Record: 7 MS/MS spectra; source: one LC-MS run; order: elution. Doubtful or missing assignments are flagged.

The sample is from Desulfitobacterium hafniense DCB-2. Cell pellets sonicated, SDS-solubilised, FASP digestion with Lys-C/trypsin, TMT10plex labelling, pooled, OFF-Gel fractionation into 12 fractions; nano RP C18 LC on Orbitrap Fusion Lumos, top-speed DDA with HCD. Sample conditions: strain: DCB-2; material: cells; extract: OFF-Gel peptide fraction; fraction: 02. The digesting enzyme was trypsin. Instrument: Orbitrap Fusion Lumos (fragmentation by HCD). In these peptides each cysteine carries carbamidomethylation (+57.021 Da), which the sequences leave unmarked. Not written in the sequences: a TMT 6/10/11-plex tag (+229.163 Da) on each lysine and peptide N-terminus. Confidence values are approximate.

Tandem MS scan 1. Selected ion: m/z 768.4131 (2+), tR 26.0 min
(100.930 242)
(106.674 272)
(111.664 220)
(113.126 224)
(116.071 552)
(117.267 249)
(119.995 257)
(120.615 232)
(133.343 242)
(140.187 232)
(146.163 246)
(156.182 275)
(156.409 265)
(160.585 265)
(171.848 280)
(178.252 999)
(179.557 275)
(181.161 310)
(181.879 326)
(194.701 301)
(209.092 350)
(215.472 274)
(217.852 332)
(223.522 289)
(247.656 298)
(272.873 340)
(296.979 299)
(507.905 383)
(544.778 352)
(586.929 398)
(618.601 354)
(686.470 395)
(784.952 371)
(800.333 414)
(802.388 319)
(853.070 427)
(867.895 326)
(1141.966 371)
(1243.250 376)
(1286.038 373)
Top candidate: unidentified

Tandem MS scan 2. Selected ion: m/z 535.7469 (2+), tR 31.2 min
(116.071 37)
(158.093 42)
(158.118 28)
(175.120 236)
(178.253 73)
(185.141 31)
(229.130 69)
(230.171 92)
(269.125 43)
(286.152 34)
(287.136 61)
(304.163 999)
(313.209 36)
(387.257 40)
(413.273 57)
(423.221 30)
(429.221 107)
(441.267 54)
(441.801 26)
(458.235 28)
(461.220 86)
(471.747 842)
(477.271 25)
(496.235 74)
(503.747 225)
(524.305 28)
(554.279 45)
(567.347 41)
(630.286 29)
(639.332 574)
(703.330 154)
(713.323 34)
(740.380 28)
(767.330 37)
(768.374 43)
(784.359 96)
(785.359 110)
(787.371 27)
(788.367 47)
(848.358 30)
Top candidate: not identified

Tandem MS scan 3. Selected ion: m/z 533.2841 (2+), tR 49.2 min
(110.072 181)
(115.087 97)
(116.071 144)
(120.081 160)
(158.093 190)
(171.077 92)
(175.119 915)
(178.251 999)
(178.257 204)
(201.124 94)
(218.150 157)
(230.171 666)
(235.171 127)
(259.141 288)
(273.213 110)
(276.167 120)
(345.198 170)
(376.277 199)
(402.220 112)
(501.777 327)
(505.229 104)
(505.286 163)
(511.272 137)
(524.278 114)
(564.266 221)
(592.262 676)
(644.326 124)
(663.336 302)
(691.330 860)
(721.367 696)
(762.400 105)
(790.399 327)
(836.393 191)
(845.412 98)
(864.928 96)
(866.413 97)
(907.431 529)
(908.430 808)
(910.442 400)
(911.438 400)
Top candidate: DCSVVTR 90%
Ion assignments: {"158.093": "y1-NH3", "175.119": "y1", "230.171": "tag ion", "259.141": "y2-NH3", "276.167": "y2", "345.198": "b1", "505.229": "b2", "524.278": "prec-H2O^2+", "564.266": "a3", "592.262": "b3", "663.336": "a4", "691.330": "b4", "721.367": "y6", "762.400": "a5", "790.399": "b5"}

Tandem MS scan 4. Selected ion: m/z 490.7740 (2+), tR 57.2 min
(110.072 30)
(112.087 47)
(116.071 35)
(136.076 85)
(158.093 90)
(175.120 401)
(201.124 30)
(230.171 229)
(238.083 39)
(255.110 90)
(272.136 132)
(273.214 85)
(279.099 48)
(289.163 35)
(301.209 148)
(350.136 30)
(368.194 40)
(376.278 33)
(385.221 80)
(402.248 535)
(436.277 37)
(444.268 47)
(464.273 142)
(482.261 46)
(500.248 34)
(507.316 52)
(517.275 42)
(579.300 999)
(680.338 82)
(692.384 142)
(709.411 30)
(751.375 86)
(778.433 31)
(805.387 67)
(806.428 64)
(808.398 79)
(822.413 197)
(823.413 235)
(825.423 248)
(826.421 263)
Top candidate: no confident match

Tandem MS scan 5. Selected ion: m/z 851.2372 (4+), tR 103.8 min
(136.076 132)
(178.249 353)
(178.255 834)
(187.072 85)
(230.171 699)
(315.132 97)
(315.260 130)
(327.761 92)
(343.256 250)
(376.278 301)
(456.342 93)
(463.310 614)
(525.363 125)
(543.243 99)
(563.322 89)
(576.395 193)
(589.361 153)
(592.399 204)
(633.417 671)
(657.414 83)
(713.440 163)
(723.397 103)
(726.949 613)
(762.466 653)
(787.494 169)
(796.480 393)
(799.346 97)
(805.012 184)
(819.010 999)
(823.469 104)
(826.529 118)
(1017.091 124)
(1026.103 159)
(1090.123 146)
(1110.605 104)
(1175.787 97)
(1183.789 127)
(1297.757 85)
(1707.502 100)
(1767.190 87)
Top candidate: ILAGELKPGDALPSETQLGEQYGISK 99%
Ion assignments: {"136.076": "imm Y", "187.072": "internal-GE", "230.171": "tag ion", "315.132": "internal-GEQ", "315.260": "a1", "343.256": "b1", "376.278": "y1", "456.342": "b2", "463.310": "y2", "543.243": "internal-PSETQ", "576.395": "y3", "592.399": "b7^2+", "633.417": "y4", "657.414": "internal-GELK", "713.440": "b5", "726.949": "b10^2+", "762.466": "b11^2+", "796.480": "y5", "819.010": "b12^2+", "826.529": "b6", "1017.091": "b16-H2O^2+", "1026.103": "b16^2+", "1090.123": "b17^2+", "1110.605": "y8", "1183.789": "b7"}

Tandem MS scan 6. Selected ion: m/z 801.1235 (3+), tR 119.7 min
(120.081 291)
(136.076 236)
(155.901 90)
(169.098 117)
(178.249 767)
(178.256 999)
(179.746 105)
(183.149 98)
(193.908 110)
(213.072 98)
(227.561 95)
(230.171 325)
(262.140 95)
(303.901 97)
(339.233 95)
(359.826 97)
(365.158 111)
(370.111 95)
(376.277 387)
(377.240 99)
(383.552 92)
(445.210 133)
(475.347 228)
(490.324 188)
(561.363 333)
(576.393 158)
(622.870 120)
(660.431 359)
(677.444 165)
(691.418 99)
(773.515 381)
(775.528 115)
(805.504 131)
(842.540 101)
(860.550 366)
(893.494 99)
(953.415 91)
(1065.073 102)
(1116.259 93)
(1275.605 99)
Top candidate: FIAVLSPAFEYEQTTVK 99%
Ion assignments: {"120.081": "imm F", "136.076": "imm Y", "169.098": "internal-PA", "230.171": "tag ion", "376.277": "y1", "377.240": "b1", "445.210": "internal-PAFE", "475.347": "y2", "490.324": "b2", "561.363": "b3", "576.393": "y3", "660.431": "b4", "677.444": "y4", "773.515": "b5", "805.504": "y5", "842.540": "b6-H2O", "860.550": "b6"}

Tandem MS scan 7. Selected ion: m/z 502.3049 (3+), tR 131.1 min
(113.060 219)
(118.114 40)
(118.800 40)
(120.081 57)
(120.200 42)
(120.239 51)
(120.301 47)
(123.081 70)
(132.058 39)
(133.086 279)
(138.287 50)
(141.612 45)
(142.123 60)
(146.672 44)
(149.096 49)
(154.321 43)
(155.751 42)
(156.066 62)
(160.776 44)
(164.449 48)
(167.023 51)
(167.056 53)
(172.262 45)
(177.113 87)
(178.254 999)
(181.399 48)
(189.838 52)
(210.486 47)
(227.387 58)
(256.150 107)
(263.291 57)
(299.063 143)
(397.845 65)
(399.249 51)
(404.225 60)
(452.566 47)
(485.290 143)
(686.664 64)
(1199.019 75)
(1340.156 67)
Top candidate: unidentified